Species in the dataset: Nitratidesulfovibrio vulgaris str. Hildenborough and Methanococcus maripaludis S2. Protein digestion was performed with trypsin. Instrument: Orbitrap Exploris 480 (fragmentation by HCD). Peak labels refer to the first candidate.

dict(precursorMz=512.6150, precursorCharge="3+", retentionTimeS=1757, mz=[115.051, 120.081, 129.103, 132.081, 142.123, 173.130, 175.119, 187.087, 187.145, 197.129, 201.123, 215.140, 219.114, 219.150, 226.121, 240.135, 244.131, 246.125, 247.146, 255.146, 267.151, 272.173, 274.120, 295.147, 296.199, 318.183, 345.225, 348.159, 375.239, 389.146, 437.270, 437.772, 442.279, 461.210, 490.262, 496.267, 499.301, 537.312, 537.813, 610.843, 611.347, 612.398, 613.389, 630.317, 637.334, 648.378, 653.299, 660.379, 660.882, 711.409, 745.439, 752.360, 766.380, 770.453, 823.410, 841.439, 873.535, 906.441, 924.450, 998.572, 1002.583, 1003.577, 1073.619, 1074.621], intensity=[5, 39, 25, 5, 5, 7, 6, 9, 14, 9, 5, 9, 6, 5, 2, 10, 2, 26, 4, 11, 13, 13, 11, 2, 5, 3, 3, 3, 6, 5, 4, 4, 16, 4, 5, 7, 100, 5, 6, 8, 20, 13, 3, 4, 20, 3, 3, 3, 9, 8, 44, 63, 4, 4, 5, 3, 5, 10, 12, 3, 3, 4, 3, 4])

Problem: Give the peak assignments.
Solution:
y1 175.119
y2 272.173
y4 442.279
y5 499.301
y8 770.453
y10 998.572
b2 295.147
b5 653.299
b6 766.380
b7 823.410
b8 924.450
y2-NH3 255.146
b8-H2O 906.441
a2 267.151
Imm-F 120.081

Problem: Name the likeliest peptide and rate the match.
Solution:
- FFDKDLGTIGGIPR: 99%
Another precursor seems to contribute: ITVFAEKPGFVIGR, 3+, precursor 511.97. Ions: b2 215.140, y3 345.225, y7 745.439, y8 873.535, y9 1002.583, y10 1073.619